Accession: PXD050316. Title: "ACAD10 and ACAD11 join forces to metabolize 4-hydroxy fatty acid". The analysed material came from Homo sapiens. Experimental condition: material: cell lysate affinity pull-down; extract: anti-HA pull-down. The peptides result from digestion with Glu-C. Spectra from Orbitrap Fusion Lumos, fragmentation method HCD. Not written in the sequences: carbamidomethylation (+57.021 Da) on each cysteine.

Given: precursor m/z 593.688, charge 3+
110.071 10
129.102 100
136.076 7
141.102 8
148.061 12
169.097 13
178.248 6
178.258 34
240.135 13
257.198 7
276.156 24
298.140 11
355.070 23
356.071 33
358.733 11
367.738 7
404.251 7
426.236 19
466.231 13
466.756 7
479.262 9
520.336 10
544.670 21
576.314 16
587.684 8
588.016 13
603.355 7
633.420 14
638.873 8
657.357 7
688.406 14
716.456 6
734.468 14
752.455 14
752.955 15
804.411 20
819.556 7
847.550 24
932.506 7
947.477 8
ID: IRHLLTLKDDAVKKE (firm)
Bonds covered: 10 of 14
Protein: Something about silencing protein 10 (UTP3, Q9NQZ2)
Observed mass: 1778.042 Da
Annotated peaks:
110.071 10 immonium H
129.102 100 n/a
136.076 7 n/a
141.102 8 n/a
148.061 12 y1
169.097 13 n/a
178.248 6 n/a
178.258 34 n/a
240.135 13 n/a
257.198 7 n/a
276.156 24 y2
298.140 11 n/a
355.070 23 n/a
356.071 33 n/a
358.733 11 b6-H2O++
367.738 7 b6++
404.251 7 y3
426.236 19 n/a
466.231 13 n/a
466.756 7 y8++
479.262 9 n/a
520.336 10 b4
544.670 21 n/a
576.314 16 n/a
587.684 8 precursor-H2O+++
588.016 13 precursor-NH3+++
603.355 7 b10++
633.420 14 b5
638.873 8 b11++
657.357 7 n/a
688.406 14 b12++
716.456 6 b6-H2O
734.468 14 b6
752.455 14 b13++
752.955 15 b13++ M+1
804.411 20 y7
819.556 7 a7
847.550 24 b7
932.506 7 y8
947.477 8 n/a